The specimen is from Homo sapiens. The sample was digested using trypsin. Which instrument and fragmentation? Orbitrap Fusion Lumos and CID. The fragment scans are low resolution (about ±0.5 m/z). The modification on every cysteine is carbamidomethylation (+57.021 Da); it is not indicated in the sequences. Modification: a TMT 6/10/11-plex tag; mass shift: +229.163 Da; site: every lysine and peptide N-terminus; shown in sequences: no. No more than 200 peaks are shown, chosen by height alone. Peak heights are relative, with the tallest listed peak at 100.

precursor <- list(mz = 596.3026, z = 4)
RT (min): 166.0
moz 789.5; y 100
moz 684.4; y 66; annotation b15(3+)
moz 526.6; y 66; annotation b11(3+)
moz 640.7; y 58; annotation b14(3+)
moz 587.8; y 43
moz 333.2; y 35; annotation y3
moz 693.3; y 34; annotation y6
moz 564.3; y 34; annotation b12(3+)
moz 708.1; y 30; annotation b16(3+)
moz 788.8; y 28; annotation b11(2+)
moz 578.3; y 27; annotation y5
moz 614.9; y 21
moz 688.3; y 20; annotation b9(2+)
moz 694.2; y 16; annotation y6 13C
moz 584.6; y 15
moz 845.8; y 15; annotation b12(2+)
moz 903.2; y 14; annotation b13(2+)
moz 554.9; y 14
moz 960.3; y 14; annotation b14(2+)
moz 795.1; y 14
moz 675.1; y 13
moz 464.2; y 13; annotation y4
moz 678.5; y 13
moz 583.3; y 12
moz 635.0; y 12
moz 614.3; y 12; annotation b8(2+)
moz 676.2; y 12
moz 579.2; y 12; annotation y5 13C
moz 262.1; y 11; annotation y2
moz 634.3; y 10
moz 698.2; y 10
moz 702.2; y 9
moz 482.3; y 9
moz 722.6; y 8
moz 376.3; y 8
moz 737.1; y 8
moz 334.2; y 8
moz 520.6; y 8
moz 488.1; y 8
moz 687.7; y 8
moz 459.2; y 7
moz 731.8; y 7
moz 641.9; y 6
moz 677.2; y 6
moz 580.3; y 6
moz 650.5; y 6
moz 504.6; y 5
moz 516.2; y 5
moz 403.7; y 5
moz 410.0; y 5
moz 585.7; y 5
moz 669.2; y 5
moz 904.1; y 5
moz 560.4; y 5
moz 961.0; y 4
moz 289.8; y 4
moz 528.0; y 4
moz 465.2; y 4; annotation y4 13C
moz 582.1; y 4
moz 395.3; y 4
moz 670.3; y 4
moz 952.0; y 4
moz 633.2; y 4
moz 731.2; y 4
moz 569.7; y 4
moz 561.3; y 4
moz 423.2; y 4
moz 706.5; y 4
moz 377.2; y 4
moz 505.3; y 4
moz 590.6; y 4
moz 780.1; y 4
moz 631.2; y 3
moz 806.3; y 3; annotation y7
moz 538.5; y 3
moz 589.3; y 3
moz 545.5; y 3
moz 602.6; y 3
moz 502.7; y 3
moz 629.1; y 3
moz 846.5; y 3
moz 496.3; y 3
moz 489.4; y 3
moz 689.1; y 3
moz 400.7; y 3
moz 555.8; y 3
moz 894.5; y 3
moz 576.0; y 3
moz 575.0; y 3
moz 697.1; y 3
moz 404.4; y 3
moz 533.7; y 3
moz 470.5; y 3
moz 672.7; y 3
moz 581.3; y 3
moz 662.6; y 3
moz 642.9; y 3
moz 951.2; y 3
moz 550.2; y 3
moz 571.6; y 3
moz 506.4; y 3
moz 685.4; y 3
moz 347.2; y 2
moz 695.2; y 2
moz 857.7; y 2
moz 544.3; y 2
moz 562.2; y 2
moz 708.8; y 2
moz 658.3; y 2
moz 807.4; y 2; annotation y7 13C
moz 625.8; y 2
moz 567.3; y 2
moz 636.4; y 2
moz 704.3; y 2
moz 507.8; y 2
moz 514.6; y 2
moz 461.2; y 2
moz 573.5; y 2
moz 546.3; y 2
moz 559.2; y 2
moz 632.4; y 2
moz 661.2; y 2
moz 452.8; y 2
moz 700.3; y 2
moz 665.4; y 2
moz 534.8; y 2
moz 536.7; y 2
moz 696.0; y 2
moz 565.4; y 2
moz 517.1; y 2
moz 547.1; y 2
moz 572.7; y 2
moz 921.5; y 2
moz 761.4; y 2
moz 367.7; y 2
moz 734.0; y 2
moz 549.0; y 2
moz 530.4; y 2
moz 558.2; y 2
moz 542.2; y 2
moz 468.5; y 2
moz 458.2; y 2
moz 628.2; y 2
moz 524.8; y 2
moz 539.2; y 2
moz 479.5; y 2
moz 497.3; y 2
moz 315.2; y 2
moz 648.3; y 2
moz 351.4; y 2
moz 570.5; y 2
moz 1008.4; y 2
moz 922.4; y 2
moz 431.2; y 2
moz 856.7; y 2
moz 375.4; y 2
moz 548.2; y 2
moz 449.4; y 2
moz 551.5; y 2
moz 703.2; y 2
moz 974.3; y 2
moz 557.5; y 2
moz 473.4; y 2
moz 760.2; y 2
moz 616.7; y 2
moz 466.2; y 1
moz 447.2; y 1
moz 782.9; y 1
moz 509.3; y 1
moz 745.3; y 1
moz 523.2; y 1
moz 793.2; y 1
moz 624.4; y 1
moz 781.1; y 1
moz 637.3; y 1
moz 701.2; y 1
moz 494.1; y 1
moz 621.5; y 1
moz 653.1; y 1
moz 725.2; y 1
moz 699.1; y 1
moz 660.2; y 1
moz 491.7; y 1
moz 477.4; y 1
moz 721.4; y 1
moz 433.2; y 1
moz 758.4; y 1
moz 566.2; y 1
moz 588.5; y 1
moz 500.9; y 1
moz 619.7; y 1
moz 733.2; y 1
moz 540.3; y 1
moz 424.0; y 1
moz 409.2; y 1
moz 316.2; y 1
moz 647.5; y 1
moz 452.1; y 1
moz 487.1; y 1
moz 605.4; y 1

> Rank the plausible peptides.
LDHLHWPVFSDLDNMASR
Reliability: almost certain